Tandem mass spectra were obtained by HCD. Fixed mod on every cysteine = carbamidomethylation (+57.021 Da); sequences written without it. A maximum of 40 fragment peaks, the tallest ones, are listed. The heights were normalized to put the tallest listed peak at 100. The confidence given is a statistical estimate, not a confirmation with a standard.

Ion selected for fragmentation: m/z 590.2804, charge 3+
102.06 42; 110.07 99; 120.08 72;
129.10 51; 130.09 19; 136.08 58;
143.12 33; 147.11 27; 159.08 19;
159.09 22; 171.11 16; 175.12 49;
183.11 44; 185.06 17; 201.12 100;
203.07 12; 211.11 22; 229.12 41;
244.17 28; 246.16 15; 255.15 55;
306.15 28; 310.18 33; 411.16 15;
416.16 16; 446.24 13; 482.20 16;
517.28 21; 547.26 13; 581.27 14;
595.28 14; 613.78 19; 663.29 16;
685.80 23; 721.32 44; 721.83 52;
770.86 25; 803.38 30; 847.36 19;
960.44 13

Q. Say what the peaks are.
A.
a2	201.12
imm(H)	110.07
imm(Y)	136.08
y2	255.15
y13++ isotope	721.83
y13++	721.32
a1	102.06
b2	229.12
b3-H2O	310.18
internal VA-CO	143.12
y14++	770.86
y12++	685.80
b2-H2O	211.11
y10++	613.78
y7	847.36
internal VA	171.11
internal GSHE	411.16
y4	547.26
y8	960.44

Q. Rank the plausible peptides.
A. EVVAGSHELGQDYEHV
P(correct): 99%
Not ruled out: none close

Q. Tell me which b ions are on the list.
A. b2.